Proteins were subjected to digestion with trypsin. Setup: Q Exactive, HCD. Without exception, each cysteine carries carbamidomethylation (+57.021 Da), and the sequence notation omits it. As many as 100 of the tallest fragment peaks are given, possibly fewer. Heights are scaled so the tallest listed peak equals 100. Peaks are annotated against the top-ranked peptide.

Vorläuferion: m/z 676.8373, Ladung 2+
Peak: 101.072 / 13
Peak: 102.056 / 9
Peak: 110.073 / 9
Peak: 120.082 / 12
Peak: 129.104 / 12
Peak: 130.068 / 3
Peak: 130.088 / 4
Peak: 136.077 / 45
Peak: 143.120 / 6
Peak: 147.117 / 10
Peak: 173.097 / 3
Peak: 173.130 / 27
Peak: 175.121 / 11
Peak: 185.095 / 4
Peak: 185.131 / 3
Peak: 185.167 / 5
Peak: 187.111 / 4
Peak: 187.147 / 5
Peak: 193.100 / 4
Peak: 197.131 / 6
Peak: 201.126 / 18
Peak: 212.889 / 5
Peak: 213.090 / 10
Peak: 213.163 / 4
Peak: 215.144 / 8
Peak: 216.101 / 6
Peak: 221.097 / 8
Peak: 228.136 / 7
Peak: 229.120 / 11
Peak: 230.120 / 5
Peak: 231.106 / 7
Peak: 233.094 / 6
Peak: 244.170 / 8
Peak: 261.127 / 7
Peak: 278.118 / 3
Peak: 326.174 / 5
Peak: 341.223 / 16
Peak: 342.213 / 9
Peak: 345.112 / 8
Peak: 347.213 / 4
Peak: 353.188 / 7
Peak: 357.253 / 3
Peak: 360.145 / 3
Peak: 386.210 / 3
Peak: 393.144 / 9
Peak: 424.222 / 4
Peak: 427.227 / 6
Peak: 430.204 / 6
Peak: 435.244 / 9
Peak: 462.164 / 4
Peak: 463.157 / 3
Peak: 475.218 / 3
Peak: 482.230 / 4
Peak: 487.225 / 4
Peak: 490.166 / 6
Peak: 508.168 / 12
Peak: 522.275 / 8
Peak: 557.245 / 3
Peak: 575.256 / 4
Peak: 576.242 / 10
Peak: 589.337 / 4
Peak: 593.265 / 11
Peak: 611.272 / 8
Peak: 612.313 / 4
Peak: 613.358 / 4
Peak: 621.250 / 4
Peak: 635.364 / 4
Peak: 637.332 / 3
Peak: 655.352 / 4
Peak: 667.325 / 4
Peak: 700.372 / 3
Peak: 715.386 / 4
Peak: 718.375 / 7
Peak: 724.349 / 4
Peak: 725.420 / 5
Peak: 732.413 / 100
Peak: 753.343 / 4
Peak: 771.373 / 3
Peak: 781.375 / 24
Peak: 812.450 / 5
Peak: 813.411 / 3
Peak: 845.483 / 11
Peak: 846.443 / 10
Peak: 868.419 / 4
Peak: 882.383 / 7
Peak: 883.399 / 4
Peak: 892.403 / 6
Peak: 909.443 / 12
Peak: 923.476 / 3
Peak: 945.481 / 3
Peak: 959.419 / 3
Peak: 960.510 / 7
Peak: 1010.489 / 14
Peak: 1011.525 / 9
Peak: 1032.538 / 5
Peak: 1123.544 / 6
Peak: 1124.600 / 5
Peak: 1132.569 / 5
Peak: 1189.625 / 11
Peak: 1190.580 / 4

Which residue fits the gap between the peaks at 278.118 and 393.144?
The peaks are 115.026 apart, matching aspartate (D) with residue mass 115.027.

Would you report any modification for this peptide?
No modifications to list.

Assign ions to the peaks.
732.413 y6, 136.077 Y immonium, 508.168 b5, 845.483 y7, 593.265 a6, 175.121 y1, 435.244 y3, 393.144 b4, 221.097 b2, 522.275 y4, 960.510 y8, 490.166 b5-H2O, 326.174 internal DIP, 1132.569 y10, 193.100 a2, 715.386 y6-NH3, 621.250 b6, 635.364 y5, 278.118 b3

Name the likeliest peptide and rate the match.
YGGDDIPLSPYR
Match confidence: 0.99
Close rivals: none close

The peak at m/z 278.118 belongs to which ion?
The ion b3 gives the peak at m/z 278.118; it corresponds to the first 3 residues (YGG), charge 1+.

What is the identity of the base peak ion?
The peak at m/z 732.413 comes from y6, that is, the last 6 residues (PLSPYR), charge 1+.

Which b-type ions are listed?
b2, b3, b4, b5 and b6.